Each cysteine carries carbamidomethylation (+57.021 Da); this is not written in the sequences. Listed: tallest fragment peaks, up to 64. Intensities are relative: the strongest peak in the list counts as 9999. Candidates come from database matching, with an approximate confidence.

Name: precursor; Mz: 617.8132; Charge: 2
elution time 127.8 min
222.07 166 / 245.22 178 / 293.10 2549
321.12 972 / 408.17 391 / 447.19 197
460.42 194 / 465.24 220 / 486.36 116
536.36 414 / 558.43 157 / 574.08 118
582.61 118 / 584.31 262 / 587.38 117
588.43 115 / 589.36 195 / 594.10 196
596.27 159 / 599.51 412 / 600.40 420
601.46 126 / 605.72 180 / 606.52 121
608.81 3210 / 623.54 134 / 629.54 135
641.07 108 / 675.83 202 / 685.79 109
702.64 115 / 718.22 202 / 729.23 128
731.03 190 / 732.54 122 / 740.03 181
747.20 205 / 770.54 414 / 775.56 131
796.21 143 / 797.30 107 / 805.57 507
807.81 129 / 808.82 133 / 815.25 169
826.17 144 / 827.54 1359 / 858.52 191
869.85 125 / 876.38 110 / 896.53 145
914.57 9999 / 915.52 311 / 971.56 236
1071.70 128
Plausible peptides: no reliable match

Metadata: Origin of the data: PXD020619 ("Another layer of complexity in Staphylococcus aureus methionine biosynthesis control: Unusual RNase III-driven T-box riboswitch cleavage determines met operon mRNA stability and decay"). Taxonomy: Staphylococcus aureus subsp. aureus str. Newman. Enzyme used for proteolysis: trypsin. The data were collected using CID fragmentation. Low-resolution MS/MS; allow 0.5 m/z on fragment masses.